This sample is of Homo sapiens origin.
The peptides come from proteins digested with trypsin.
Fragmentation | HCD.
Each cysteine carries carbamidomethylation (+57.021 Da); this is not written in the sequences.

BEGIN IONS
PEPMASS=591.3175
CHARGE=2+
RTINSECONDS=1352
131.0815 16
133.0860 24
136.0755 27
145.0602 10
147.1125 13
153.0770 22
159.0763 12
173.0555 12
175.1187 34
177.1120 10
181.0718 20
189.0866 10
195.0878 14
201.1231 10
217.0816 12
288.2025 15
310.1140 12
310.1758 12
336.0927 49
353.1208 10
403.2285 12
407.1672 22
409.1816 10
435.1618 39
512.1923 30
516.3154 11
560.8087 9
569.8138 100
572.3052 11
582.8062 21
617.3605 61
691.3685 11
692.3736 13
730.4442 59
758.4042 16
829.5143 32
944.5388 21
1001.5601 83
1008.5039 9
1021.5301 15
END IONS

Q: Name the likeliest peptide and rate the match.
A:
1) (carb)-HGDVITIIDR (very high)

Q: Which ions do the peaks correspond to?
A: 145.06 is int(GD-CO), 153.08 is a1, 173.06 is int(GD), 175.12 is y1, 181.07 is b1, 353.12 is b3, 403.23 is y3, 516.32 is y4, 582.81 is p-NH3 2+, 617.36 is y5, 730.44 is y6, 829.51 is y7, 944.54 is y8, 1001.56 is y9

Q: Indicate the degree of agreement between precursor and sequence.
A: The calculated m/z equals 591.3173; accordingly, the error equals +0.3 ppm.

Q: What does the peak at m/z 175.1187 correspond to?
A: At m/z 175.1187: y1, corresponding to the last residue (R), charge 1+.